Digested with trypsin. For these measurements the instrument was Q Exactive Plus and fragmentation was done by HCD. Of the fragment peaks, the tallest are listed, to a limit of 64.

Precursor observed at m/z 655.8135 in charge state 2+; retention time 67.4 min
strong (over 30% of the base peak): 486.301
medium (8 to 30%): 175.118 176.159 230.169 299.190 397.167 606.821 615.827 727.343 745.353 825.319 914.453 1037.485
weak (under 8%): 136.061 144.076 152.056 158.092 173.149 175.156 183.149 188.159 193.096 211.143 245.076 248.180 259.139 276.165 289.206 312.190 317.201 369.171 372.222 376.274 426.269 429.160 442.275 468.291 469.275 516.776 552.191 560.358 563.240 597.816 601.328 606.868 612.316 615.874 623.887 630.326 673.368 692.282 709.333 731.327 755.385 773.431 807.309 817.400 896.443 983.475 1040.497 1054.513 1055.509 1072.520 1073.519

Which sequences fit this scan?
[TMT6plex]-S[Phospho]PSEDPLTR (99%)

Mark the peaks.
y1-17 158.092
y1 175.118
int(PL-28) 183.149
int(PL) 211.143
intact tag 230.169
int(ED) 245.076
y2-17 259.139
y2 276.165
int(PLT) 312.190
a1 369.171
y3-17 372.222
b1 397.167
int(PSED) 429.160
y4-18 468.291
y4-17 469.275
y4 486.301
b3-18 563.240
y5 601.328
precursor-98^2+ 606.821
b4-98 612.316
b4-18 692.282
b5-98 727.343
b5-18 807.309
y7 817.400
b5 825.319
y8-18 896.443
y8 914.453

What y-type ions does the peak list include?
y1, y2, y4, y5, y7 and y8.

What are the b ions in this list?
b1 and b5.

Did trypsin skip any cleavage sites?
The peptide contains none.